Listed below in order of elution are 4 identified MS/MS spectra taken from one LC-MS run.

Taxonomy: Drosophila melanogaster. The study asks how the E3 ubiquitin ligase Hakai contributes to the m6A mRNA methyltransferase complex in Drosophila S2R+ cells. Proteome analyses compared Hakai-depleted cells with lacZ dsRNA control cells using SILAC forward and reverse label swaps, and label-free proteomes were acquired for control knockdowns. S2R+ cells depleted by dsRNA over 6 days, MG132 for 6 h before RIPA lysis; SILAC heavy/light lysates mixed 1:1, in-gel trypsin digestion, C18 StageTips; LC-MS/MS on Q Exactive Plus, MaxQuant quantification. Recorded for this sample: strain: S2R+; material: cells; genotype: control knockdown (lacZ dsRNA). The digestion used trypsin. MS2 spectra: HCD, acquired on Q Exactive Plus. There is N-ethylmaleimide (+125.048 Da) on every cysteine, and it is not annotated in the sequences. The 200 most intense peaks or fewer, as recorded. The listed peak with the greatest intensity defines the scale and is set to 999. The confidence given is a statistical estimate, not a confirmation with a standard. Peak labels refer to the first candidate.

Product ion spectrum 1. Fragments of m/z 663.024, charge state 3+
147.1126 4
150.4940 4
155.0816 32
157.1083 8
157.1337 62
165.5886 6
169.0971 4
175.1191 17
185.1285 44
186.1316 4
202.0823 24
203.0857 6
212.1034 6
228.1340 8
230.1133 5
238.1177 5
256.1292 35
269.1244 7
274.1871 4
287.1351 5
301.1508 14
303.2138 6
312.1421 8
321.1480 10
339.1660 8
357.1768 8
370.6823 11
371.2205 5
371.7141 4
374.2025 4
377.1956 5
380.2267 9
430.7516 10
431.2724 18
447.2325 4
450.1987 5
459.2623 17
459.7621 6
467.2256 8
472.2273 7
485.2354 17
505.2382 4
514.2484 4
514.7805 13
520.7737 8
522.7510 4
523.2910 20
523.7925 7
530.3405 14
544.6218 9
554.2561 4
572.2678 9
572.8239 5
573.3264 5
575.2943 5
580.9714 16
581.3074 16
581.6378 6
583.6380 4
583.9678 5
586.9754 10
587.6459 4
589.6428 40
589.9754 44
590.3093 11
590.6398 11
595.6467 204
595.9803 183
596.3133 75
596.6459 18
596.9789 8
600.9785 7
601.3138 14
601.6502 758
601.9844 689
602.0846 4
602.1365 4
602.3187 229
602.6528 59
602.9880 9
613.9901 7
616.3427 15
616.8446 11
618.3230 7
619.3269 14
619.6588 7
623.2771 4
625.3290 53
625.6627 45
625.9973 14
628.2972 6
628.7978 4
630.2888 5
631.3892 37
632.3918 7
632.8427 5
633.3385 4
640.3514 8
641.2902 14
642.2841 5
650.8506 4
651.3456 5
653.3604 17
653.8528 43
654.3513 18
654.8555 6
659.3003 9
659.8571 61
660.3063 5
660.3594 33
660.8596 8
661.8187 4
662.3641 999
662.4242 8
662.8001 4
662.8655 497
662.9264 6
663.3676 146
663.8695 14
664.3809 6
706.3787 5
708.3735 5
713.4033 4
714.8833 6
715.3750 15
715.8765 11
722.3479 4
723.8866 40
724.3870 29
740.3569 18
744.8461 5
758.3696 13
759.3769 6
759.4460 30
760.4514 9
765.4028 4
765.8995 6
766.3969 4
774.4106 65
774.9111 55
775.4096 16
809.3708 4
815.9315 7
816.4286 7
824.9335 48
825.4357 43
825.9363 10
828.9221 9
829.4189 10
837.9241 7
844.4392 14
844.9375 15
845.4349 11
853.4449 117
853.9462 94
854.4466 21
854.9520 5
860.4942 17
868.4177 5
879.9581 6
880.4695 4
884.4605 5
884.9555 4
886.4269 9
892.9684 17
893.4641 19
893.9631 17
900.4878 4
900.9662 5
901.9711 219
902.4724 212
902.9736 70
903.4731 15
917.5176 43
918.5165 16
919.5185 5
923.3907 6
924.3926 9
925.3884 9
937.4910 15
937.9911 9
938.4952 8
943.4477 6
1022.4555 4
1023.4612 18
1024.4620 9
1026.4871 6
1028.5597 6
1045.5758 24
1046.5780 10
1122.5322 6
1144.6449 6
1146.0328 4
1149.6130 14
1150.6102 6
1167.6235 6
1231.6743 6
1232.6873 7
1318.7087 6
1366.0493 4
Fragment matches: y1 (147.1126), a2 (157.1337), b2 (185.1285), b2 iso1 (186.1316), PGT-H2O internal (238.1177), PGT internal (256.1292), QGT-H2O internal (269.1244), QGT internal (287.1351), y2 (303.2138), PGTT internal (357.1768), y6-H2O²⁺ (371.2205), y6-NH3²⁺ (371.7141), y6²⁺ (380.2267), y7²⁺ (430.7516), y3 (431.2724), y8²⁺ (459.2623), y8²⁺ iso1 (459.7621), PGTTQ internal (485.2354), y9-NH3²⁺ (514.7805), y9²⁺ (523.2910), y9²⁺ iso1 (523.7925), y4 (530.3405), PGTTQS internal (572.2678), y10²⁺ (572.8239), y10²⁺ iso1 (573.3264), y17³⁺ (601.6502), y17³⁺ iso1 (601.9844), y17³⁺ iso2 (602.3187), y17³⁺ iso3 (602.6528), y11²⁺ (616.3427), y11²⁺ iso1 (616.8446), y18³⁺ (625.3290), y18³⁺ iso1 (625.6627), y18³⁺ iso2 (625.9973), y5 (631.3892), y5 iso1 (632.3918), y12-H2O²⁺ (650.8506), b7-H2O (651.3456), y12²⁺ (659.8571), y12²⁺ iso1 (660.3594), y12²⁺ iso2 (660.8596), y13-H2O²⁺ (714.8833), y13-NH3²⁺ (715.3750), y13-NH3²⁺ iso1 (715.8765), y13²⁺ (723.8866), y13²⁺ iso1 (724.3870), y6 (759.4460), y6 iso1 (760.4514), y14-H2O²⁺ (765.4028), y14-NH3²⁺ (765.8995), y14-NH3²⁺ iso1 (766.3969), y14²⁺ (774.4106), y14²⁺ iso1 (774.9111), y14²⁺ iso2 (775.4096), y15-H2O²⁺ (815.9315), y15-H2O²⁺ iso1 (816.4286), y15²⁺ (824.9335), y15²⁺ iso1 (825.4357), y15²⁺ iso2 (825.9363), y16-H2O²⁺ (844.4392), y16-H2O²⁺ iso1 (844.9375), y16-H2O²⁺ iso2 (845.4349), y16²⁺ (853.4449), y16²⁺ iso1 (853.9462), y16²⁺ iso2 (854.4466), y16²⁺ iso3 (854.9520), y7 (860.4942), y17-H2O²⁺ (892.9684), y17-H2O²⁺ iso1 (893.4641), y17-H2O²⁺ iso2 (893.9631), y8-NH3 (900.4878), y17²⁺ (901.9711), y17²⁺ iso1 (902.4724), y17²⁺ iso2 (902.9736), y17²⁺ iso3 (903.4731), y8 (917.5176), y8 iso1 (918.5165), y8 iso2 (919.5185), y18²⁺ (937.4910), y18²⁺ iso1 (937.9911), y18²⁺ iso2 (938.4952), y9 (1045.5758), y9 iso1 (1046.5780), y10 (1144.6449), y11 (1231.6743), y11 iso1 (1232.6873), y12 (1318.7087)
Peptide call: IAPGTTQSSVQGTQTVQRK
Probability correct: 99%
Molecular formula: C82H143N27O30; Measured neutral mass: 1986.050 Da; Residues whose order the peaks leave open: none

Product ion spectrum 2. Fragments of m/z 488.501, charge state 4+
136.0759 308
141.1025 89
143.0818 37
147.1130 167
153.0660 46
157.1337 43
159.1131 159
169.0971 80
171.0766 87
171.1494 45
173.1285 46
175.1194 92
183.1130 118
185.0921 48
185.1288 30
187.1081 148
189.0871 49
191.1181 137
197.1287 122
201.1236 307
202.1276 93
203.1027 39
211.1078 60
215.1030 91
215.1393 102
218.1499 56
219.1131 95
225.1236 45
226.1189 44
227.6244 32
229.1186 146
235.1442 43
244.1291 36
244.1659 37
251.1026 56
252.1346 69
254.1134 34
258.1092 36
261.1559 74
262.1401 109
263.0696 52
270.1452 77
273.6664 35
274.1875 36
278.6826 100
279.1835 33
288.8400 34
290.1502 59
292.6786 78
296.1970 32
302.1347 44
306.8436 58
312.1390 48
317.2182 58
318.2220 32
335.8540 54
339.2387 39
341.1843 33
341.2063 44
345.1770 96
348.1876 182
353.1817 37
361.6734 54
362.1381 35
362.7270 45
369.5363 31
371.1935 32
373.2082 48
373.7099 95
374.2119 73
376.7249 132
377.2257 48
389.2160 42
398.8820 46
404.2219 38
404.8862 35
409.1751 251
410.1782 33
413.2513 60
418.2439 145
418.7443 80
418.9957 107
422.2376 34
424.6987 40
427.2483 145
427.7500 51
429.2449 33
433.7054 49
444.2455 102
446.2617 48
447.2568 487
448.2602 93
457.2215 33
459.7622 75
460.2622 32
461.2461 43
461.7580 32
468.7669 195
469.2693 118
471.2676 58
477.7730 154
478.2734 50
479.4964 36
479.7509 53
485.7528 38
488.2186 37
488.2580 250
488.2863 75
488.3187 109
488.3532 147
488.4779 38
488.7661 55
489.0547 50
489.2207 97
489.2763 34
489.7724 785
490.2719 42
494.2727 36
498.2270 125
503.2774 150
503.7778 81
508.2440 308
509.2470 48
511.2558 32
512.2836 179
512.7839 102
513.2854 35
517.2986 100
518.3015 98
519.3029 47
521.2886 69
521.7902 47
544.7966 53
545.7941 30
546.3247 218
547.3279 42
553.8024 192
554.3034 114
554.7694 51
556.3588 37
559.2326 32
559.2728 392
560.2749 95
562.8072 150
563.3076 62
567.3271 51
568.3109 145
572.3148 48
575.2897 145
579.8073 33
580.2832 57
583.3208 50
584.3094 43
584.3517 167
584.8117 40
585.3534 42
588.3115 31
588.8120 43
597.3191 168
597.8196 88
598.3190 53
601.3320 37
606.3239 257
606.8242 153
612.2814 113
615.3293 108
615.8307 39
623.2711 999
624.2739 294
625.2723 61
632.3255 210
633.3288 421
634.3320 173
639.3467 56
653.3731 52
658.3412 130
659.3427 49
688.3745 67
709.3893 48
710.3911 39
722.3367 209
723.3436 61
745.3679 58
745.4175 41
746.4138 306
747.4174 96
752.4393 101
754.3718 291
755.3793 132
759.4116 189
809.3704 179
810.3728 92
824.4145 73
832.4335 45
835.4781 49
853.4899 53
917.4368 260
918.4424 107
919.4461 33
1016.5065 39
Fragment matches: y1 (147.1130), b4-NH3²⁺ (227.6244), y2-H2O (244.1291), PAT-H2O internal (252.1346), y2 (262.1401), PAT internal (270.1452), b5²⁺ (292.6786), SVD internal (302.1347), y5²⁺ (312.1390), b6²⁺ (341.2063), y3-CH4SO (345.1770), y6²⁺ (361.6734), DVM[Oxidation] internal (362.1381), PATT internal (371.1935), b7²⁺ (376.7249), b7²⁺ iso1 (377.2257), y3 (409.1751), y3 iso1 (410.1782), b8-H2O²⁺ (418.2439), b8-H2O²⁺ iso1 (418.7443), b8²⁺ (427.2483), b8²⁺ iso1 (427.7500), y4-CH4SO (444.2455), b9-H2O²⁺ (468.7669), b9-H2O²⁺ iso1 (469.2693), b4 (471.2676), b9²⁺ (477.7730), b9²⁺ iso1 (478.2734), y4 (508.2440), y4 iso1 (509.2470), b10-H2O²⁺ (512.2836), b10-H2O²⁺ iso1 (512.7839), b10-H2O²⁺ iso2 (513.2854), b10²⁺ (521.2886), b10²⁺ iso1 (521.7902), a5 (556.3588), y5-CH4SO (559.2728), y5-CH4SO iso1 (560.2749), b11-H2O²⁺ (562.8072), b11-H2O²⁺ iso1 (563.3076), b5-NH3 (567.3271), b5 (584.3517), b5 iso1 (585.3534), b12-H2O²⁺ (606.3239), b12-H2O²⁺ iso1 (606.8242), b12²⁺ (615.3293), b12²⁺ iso1 (615.8307), y5 (623.2711), y5 iso1 (624.2739), y5 iso2 (625.2723), y6-CH4SO (658.3412), y6-CH4SO iso1 (659.3427), y6 (722.3367), y6 iso1 (723.3436), y7-CH4SO (745.3679), b7 (752.4393), y7 (809.3704), y7 iso1 (810.3728), b8-H2O (835.4781), b8 (853.4899)
Peptide call: KRGELPATTSTSVDVM[Oxidation]DK
Probability correct: 99%
Molecular formula: C80H139N23O31S; Measured neutral mass: 1949.975 Da; Residues whose order the peaks leave open: K1-E4
Likely co-fragmented peptide: EVIDAEVAK (2+, m/z 487.26): y2 (218.1499), b2 (229.1186), y3 (317.2182), y4 (446.2617), y5 (517.2986), y6 (632.3255)

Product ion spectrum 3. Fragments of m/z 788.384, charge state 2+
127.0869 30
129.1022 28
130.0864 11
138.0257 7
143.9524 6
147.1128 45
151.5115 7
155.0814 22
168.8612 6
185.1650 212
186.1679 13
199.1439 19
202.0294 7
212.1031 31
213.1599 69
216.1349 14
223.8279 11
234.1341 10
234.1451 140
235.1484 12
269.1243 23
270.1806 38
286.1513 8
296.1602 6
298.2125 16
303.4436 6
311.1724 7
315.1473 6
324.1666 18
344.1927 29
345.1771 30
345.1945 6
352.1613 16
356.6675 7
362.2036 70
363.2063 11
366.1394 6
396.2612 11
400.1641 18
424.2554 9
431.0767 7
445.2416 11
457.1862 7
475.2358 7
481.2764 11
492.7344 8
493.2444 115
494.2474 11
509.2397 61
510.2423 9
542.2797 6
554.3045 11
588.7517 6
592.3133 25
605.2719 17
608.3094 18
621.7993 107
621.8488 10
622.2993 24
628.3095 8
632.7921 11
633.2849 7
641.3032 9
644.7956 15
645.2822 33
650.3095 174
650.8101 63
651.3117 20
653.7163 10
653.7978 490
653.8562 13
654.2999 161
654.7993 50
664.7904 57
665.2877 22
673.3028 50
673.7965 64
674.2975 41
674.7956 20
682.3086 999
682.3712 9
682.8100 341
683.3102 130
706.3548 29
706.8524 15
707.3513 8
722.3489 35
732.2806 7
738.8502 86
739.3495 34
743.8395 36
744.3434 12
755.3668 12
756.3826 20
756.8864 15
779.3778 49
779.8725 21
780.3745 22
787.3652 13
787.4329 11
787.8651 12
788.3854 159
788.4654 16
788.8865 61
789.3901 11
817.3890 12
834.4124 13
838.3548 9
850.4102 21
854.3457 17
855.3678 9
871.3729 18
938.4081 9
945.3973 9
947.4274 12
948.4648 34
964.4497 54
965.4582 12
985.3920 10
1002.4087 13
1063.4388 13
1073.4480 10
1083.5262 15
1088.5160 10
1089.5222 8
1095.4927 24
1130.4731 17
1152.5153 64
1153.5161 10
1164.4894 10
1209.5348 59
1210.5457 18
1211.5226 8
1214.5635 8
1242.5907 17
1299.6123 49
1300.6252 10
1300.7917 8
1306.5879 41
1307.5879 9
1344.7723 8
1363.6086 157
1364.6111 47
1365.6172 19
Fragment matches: GP-CO internal (127.0869), y1-H2O (129.1022), y1-NH3 (130.0864), y1 (147.1128), GP internal (155.0814), a2 (185.1650), a2 iso1 (186.1679), GPG internal (212.1031), b2 (213.1599), y2-H2O (216.1349), y2 (234.1451), y2 iso1 (235.1484), GPGG internal (269.1243), b3 (270.1806), y3-H2O (344.1927), y3-NH3 (345.1771), y3-H2O iso1 (345.1945), y3 (362.2036), y3 iso1 (363.2063), a5 (396.2612), b5 (424.2554), y4-H2O (475.2358), b6 (481.2764), y4 (493.2444), y4 iso1 (494.2474), y5 (592.3133), y11²⁺ (605.2719), y12-CH4SO²⁺ (621.7993), y12-CH4SO²⁺ iso1 (622.2993), b7 (628.3095), y12-H2O²⁺ (644.7956), y12-NH3²⁺ (645.2822), y13-CH4SO²⁺ (650.3095), y13-CH4SO²⁺ iso1 (650.8101), y13-CH4SO²⁺ iso2 (651.3117), y12²⁺ (653.7978), y12²⁺ iso1 (654.2999), y12²⁺ iso2 (654.7993), y13-H2O²⁺ (673.3028), y13-NH3²⁺ (673.7965), y13-NH3²⁺ iso1 (674.2975), y13-NH3²⁺ iso2 (674.7956), y13²⁺ (682.3086), y13²⁺ iso1 (682.8100), y13²⁺ iso2 (683.3102), y6 (706.3548), y14-CH4SO²⁺ (706.8524), y14-CH4SO²⁺ iso1 (707.3513), y14²⁺ (738.8502), y14²⁺ iso1 (739.3495), p-CH4SO²⁺ (756.3826), p-CH4SO²⁺ iso1 (756.8864), p-H2O²⁺ (779.3778), p-H2O²⁺ iso1 (779.8725), p-H2O²⁺ iso2 (780.3745), p²⁺ (788.3854), p²⁺ iso1 (788.8865), p²⁺ iso2 (789.3901), y7-NH3 (817.3890), y7 (834.4124), y8 (948.4648), b11 (1083.5262), y10-CH4SO (1088.5160), y10-CH4SO iso1 (1089.5222), y9 (1095.4927), y10 (1152.5153), y10 iso1 (1153.5161), y11 (1209.5348), y11 iso1 (1210.5457), b12 (1214.5635), y12-CH4SO (1242.5907), y13-CH4SO (1299.6123), y13-CH4SO iso1 (1300.6252), y12 (1306.5879), y12 iso1 (1307.5879), y13 (1363.6086), y13 iso1 (1364.6111), y13 iso2 (1365.6172)
Peptide call: VIGPGGM[Oxidation]NQNVMQSK
Probability correct: 90%
Alternative assignments: VIGPGGMNQNVM[Oxidation]QSK 10%
Molecular formula: C64H110N20O22S2; Measured neutral mass: 1574.753 Da; Residues whose order the peaks leave open: none

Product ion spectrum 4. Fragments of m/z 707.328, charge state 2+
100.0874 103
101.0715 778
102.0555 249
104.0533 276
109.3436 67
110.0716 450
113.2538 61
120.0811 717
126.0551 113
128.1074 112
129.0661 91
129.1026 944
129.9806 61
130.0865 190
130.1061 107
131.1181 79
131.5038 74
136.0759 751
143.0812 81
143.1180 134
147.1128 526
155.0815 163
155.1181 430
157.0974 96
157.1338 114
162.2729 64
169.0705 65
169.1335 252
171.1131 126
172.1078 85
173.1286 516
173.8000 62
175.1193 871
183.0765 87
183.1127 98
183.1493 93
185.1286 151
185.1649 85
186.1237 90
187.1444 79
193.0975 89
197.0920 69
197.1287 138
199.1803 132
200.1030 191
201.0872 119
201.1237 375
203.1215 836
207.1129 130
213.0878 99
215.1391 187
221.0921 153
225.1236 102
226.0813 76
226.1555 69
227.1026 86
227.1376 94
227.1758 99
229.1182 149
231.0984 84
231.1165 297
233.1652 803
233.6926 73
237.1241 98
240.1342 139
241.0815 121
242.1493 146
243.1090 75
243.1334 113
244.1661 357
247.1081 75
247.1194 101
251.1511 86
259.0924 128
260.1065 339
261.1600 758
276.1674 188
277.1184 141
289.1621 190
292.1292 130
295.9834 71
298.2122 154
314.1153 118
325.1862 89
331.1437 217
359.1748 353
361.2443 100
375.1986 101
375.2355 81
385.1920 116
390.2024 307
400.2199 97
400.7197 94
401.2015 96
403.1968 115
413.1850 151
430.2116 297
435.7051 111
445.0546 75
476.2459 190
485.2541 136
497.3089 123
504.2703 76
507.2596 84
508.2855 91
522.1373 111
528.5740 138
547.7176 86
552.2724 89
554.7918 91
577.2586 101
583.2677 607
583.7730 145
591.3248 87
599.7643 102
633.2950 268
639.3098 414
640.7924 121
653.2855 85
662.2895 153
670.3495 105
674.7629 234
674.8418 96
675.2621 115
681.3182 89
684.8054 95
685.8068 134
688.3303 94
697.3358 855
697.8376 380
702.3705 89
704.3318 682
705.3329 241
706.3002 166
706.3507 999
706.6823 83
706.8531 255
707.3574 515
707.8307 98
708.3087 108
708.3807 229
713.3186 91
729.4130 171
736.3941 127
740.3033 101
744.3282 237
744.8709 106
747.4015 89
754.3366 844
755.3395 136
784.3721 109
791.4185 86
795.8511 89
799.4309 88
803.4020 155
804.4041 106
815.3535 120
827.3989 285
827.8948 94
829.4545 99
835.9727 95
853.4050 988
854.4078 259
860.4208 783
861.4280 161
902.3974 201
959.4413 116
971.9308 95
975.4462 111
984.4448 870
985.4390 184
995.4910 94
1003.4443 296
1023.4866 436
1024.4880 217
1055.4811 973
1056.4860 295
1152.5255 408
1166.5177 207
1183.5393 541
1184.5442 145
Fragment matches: immonium Q (101.0715), immonium E (102.0555), immonium M (104.0533), immonium Y (136.0759), y1 (175.1193), a2 (203.1215), b2 (231.1165), MQA internal (331.1437), b3 (359.1748), y3 (375.1986), b4-NH3 (413.1850), b4 (430.2116), y4 (476.2459), y10-H2O²⁺ (583.2677), y10-H2O²⁺ iso1 (583.7730), y5 (639.3098), y6 (754.3366), y6 iso1 (755.3395), y7 (853.4050), y7 iso1 (854.4078), y8 (984.4448), y9 (1055.4811), y9 iso1 (1056.4860), y10-NH3 (1166.5177), y10 (1183.5393), y10 iso1 (1184.5442)
Peptide call: VMQAMVDYTAER
Probability correct: 99%
Molecular formula: C59H96N16O20S2; Measured neutral mass: 1412.641 Da; Residues whose order the peaks leave open: V1-M2, A10-E11